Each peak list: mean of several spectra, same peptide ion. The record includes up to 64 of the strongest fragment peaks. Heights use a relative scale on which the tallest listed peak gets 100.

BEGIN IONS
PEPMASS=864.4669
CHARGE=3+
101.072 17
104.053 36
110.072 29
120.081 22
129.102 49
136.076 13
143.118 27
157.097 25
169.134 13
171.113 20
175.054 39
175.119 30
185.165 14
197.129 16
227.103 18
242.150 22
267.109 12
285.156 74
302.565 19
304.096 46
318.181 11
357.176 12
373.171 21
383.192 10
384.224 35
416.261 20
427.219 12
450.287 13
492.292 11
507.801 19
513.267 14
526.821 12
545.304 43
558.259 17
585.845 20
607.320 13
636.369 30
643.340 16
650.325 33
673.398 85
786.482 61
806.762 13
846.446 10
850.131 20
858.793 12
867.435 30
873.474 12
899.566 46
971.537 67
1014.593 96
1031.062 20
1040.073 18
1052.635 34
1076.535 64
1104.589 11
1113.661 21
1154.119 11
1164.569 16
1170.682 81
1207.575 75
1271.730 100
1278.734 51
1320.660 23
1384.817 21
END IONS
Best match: (carb)-IQVEHPVTEMITGVDLIKEQLR
Chance of being right: 99%
Monoisotopic mass: 2590.3789 Da | Explained intensity: 76% | Cleavages seen: 18 of 21 | Species: Escherichia coli
Labelled peaks: y1 (175.119), y3 (416.261), y4 (545.304), y5 (673.398), y6 (786.482), y7 (899.566), y7++ (450.287), y8 (1014.593), y8++ (507.801), y9 (1113.661), y10 (1170.682), y10++ (585.845), y11 (1271.730), y11++ (636.369), y12 (1384.817), y15++ (873.474), y17++ (971.537), y18++ (1040.073), y19++ (1104.589), y20++ (1154.119), b1 (157.097), b2 (285.156), b3 (384.224), b4 (513.267), b5 (650.325), b7 (846.446), b9 (1076.535), b10 (1207.575), b11 (1320.660), y18-H2O++ (1031.062), a1 (129.102), parent-NH3+++ (858.793), int PV-CO (169.134), int PV (197.129), int QL (242.150), int EH (267.109), int QVE (357.176), int TGVD (373.171), int PVTE (427.219), int PVTEM (558.259), immonium Q (101.072), immonium M (104.053), immonium H (110.072)

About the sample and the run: Taxonomy: Escherichia coli. How were the ions fragmented? By HCD.